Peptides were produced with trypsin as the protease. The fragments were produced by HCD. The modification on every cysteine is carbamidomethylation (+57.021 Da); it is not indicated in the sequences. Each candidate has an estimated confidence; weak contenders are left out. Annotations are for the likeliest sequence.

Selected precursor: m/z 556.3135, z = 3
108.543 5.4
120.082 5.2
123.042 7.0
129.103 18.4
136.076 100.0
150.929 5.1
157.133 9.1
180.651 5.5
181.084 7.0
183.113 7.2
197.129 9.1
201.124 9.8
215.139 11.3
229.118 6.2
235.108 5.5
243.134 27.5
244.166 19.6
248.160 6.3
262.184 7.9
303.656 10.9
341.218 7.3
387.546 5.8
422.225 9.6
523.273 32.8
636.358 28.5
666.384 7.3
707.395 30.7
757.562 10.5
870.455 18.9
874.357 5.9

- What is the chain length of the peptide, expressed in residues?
  15 residues.

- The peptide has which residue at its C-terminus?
  K, lysine.

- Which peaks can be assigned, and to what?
  248.160 y2 | 422.225 y4 | 523.273 y5 | 636.358 y6 | 707.395 y7 | 870.455 y8 | 341.218 b3 | 129.103 y1-H2O | 666.384 b6-H2O | 197.129 int TL-H2O | 215.139 int TL | 235.108 int YA | 243.134 int LE | 136.076 immonium Y

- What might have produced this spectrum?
  1) QLVLETLYALTSSTK (99%)

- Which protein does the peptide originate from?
  DnaJ homolog subfamily C member 13 (DNAJC13, O75165, Homo sapiens), residues 1831 to 1845.